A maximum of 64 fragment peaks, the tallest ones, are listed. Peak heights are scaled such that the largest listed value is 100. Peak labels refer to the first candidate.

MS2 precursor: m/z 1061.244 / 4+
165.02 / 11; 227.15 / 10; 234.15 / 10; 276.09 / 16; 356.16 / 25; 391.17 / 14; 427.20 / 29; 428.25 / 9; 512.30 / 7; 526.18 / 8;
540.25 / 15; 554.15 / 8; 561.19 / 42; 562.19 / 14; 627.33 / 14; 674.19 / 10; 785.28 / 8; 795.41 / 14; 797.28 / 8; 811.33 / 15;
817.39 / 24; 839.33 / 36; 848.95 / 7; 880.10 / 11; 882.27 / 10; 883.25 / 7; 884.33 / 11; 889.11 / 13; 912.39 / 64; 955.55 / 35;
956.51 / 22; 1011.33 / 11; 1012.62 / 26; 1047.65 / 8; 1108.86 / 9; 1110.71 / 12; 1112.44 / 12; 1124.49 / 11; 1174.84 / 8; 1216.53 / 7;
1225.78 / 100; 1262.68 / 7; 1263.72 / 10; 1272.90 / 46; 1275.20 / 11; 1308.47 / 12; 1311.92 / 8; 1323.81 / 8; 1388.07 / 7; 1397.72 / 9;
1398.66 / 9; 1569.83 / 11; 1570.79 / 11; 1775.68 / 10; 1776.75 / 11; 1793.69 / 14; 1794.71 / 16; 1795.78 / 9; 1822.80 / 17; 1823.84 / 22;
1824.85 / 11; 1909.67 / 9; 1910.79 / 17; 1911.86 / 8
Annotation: 234.15 is y2, 561.19 is y5, 674.19 is y6, 811.33 is y7, 882.27 is y8, 1011.33 is y9, 1124.49 is y10, 1397.72 is y12, 1569.83 is y14, 785.28 is y14++, 1822.80 is y17, 912.39 is y17++, 955.55 is y18++, 1047.65 is y20++, 1112.44 is y21++, 817.39 is y23+++, 276.09 is b2, 391.17 is b3, 554.15 is b4, 797.28 is b6, 884.33 is b7, 1793.69 is b15, 1110.71 is b19++, 1388.07 is b25++, 1775.68 is b15-H2O, 526.18 is a4, 562.19 is y5 isotope, 883.25 is y8 isotope, 1398.66 is y12 isotope, 1570.79 is y14 isotope, 1794.71 is b15 isotope, 1823.84 is y17 isotope
First choice: M(ox)QDYQDSC(cam)ILHSLSVPEEAISPGVTASWIEAHLPDDSK (prob. 99%)
Modified residues: oxidation on M1 and carbamidomethylation on C8 | Formula: C183H281N47O65S2 | Theoretical neutral mass: 4240.9569 Da | Backbone bonds with an ion: 21 of 37 | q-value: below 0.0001 | Organism: Homo sapiens | Order not fixed by the main ion series: M1-Q2, Q5-D6, C8-V15, P16-E17, P22-V24, S27-W28, P34-D36, S37-K38

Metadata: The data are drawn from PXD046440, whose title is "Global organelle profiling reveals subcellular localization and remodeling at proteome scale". Organisms in this study: Homo sapiens and Human coronavirus OC43. Experimental condition: strain: HEK293; material: cells. Proteolysis: trypsin. Measured on Orbitrap Fusion Lumos (HCD). Fragments were measured at unit resolution, so match them within 0.5 m/z.